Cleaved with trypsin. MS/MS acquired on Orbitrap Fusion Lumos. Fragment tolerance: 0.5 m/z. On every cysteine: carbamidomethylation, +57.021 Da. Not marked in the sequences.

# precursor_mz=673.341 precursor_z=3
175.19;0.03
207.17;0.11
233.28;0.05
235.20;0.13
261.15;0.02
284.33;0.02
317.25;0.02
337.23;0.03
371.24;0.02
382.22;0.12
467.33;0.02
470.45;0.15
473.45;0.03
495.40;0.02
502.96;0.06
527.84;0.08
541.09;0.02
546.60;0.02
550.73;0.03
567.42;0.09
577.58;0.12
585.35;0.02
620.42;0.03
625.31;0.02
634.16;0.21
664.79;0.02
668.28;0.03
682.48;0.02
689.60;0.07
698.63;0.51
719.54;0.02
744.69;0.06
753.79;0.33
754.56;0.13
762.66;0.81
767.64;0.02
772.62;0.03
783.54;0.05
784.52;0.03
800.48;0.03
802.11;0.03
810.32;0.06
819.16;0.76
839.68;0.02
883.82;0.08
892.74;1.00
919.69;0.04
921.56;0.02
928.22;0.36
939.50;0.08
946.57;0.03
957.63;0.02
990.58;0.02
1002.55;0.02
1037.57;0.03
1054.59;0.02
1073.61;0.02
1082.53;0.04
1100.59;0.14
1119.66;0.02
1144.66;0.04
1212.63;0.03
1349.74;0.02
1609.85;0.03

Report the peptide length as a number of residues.
Peptide length = 16 residues.

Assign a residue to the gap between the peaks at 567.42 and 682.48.
A gap of 115.06 fits aspartate (D), residue mass 115.03.

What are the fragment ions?
175.19 -> y1 +R, 567.42 -> y4 +VRH, 284.33 -> y4^2, 682.48 -> y5 +D, 939.50 -> y7 +QE, 470.45 -> y7^2, 1054.59 -> y8 +D, 527.84 -> y8^2, 577.58 -> y9^2 +V, 634.16 -> y10^2 +L, 698.63 -> y11^2 +E, 762.66 -> y12^2 +Q, 819.16 -> y13^2 +L, 892.74 -> y14^2 +F, 928.22 -> y15^2 +A, 235.20 -> b2 +YA, 382.22 -> b3 +F, 495.40 -> b4 +L, 921.56 -> y7-H2O, 1037.57 -> y8-NH3, 946.57 -> b8-H2O, 207.17 -> a2, 467.33 -> a4, 753.79 -> y12-H2O^2 or y12-NH3^2, 883.82 -> y14-H2O^2 or y14-NH3^2

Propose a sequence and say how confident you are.
YAFLQELVDQEDVRHR
Estimated probability: 0.99

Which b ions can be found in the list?
b2, b3 and b4.

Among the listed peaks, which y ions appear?
y1, y4, y5, y7, y8, y9, y10, y11, y12, y13, y14 and y15.

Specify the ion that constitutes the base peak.
Ion y14^2 is the peak at m/z 892.74: the last 14 residues (FLQELVDQEDVRHR), charge 2+.

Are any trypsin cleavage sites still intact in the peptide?
The number of missed sites is 1: after R14.